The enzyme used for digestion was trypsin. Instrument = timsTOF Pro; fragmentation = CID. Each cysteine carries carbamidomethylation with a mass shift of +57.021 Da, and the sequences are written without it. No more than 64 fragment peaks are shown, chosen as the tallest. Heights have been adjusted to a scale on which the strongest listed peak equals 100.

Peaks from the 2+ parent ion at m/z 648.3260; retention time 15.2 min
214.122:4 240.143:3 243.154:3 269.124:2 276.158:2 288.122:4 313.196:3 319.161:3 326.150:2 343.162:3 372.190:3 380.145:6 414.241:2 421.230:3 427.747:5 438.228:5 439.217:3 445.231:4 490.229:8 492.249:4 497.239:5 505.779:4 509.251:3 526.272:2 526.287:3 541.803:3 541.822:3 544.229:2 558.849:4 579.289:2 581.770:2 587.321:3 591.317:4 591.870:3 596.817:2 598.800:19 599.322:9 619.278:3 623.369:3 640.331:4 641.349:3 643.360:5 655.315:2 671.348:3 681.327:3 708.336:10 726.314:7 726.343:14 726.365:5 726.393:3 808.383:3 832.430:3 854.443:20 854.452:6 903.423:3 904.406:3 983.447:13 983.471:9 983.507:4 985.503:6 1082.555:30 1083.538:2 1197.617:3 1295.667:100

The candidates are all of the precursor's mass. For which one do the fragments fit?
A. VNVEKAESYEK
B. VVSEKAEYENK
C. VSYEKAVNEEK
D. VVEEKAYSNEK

A (VNVEKAESYEK). How many b and y ions does each candidate match? 8 for A, 1 for B, 2 for C and 2 for D.

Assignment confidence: 99%
Assigned peaks:
- 214.12: b2
- 276.16: y2
- 288.12: internal AES
- 313.20: b3
- 343.16: internal NVE
- 439.22: y3
- 492.25: y8++
- 598.80: y10++
- 623.37: b6-H2O
- 641.35: b6
- 708.34: y6-H2O
- 726.34: y6
- 854.44: y7
- 983.47: y8
- 1082.56: y9
- 1295.67: p